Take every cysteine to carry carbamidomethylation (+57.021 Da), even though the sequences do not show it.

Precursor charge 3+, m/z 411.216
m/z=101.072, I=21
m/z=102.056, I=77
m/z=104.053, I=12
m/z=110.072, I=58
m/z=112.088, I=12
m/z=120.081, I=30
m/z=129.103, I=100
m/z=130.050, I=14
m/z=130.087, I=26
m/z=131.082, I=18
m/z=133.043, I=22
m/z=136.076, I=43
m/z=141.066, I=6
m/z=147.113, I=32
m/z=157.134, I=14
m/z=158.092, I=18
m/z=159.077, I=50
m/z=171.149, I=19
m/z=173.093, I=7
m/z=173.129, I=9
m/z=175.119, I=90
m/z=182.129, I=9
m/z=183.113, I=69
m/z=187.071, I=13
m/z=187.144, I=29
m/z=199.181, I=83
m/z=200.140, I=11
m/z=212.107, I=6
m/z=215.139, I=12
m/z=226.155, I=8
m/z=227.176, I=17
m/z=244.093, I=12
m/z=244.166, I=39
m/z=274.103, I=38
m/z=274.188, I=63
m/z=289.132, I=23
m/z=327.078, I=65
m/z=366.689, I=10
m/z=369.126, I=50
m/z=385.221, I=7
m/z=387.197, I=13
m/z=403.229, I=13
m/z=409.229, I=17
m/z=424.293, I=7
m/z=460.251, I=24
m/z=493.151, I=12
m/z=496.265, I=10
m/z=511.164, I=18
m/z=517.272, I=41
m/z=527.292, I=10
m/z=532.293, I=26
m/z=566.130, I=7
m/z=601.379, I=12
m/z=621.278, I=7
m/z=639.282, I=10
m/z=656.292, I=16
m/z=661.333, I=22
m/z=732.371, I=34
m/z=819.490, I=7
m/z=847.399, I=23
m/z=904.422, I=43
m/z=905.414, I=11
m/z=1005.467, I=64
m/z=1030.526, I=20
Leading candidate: IITGDAECKPK [very strong]
Modified residues: only the fixed ones
Elemental formula: C52H90N14O18S
Share of listed intensity explained: 40%
Backbone bonds with an ion: 8 of 10
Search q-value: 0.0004
Taxon: Trypanosoma brucei
Observed mass: 1230.626 Da
Peaks accounted for:
ion	m/z
E immonium	102.056
y1-H2O	129.103
y1-NH3	130.087
C(cam) immonium	133.043
y1	147.113
a2	199.181
y2-H2O	226.155
b2	227.176
internal GDA	244.093
y2	244.166
internal TGD	274.103
y6²⁺	366.689
y4	532.293
y5	661.333
y6	732.371
y7	847.399
y8	904.422
y9	1005.467

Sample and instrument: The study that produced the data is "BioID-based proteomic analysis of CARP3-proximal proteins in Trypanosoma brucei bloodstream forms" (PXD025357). Sample: Trypanosoma brucei. Recorded for this sample: material: cells; time: bloodstream form. Digested with trypsin. The mass spectrometer was Q Exactive. Note that fragments of known charge are reported as if singly charged.